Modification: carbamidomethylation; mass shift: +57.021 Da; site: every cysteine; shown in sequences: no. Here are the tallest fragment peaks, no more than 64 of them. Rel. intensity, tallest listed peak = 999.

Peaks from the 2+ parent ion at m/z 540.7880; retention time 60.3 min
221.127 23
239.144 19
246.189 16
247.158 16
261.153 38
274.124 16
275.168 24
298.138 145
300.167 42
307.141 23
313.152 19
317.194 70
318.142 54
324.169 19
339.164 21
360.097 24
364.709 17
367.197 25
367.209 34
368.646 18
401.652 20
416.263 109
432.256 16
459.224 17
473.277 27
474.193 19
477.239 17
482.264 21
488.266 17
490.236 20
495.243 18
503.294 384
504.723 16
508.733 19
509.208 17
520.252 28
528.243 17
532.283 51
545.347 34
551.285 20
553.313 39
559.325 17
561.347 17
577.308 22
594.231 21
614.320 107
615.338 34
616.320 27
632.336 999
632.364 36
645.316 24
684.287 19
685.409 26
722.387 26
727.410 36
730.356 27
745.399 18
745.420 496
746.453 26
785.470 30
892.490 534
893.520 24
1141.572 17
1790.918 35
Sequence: STFLESVAAR (confidence 99%)
Modified residues: none | Molecular formula: C47H77N13O16 | Theoretical neutral mass: 1079.5611 Da | Precursor error: +0.3 ppm | Explained intensity: 65% | Bonds covered: 6 of 9 | From protein: Uncharacterized ABC transporter ATP-binding protein C16H5.08c (SPBC16H5.08c, O42943) | Protein positions: 115-124 | Species: Schizosaccharomyces pombe | Neutral mass: 1079.561 Da
Marked peaks:
ion	m/z
y3-NH3	300.167
y3	317.194
b3-H2O	318.142
y4	416.263
y9-H2O 2+	488.266
y5	503.294
y6	632.336
y7-H2O	727.410
y7	745.420
y8	892.490

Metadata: Sampled organism(s): Schizosaccharomyces pombe 927. Experimental condition: material: mitochondria; extract: anti-cMyc immunoprecipitate. Proteins were digested with trypsin. Which instrument? timsTOF Pro.